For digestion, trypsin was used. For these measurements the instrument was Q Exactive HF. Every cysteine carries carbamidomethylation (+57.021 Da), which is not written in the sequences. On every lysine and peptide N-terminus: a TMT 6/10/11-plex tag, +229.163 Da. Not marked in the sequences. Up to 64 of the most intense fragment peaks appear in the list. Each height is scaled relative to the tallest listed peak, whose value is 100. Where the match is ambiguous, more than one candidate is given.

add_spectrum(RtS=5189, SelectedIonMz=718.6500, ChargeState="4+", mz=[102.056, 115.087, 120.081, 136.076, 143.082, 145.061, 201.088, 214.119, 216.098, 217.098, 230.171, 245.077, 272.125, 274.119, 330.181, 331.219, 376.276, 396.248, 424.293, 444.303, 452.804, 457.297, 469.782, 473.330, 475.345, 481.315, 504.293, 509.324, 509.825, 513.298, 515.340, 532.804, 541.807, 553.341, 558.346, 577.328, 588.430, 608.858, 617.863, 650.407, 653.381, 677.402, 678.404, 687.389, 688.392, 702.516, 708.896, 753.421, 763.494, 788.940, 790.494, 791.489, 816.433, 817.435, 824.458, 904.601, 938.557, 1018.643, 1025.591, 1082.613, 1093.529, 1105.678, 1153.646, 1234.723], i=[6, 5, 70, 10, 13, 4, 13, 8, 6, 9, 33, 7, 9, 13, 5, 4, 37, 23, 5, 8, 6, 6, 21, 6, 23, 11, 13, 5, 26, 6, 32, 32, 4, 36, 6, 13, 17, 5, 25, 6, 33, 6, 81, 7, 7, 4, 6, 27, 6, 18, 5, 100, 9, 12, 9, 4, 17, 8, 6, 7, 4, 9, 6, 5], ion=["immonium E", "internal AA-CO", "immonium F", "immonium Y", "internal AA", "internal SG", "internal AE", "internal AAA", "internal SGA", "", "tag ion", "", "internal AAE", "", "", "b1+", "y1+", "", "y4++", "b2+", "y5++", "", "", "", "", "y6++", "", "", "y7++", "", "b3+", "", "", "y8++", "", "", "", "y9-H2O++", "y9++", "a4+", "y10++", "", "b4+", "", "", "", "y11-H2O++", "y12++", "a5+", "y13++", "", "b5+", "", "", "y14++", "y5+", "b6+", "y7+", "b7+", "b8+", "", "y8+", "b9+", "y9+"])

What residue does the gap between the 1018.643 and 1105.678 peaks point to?
The gap comes to 87.035. The residue that fits is serine (S), residue mass 87.032.

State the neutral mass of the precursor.
Using (m/z − 1.00728) × 4, the mass is 2870.571 Da.

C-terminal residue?
It is lysine (K).

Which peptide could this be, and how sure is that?
TLAYLFSGAAAAAEAESGGGGGKK 90%
Probably mixed in: NLTEEM[Oxidation]AGLDEIIVK/3 at m/z 717.07, with 457.30 [b2+], 475.35 [y2+], 558.35 [b3+], 588.43 [y3+], 687.39 [b4+], 816.43 [b5+]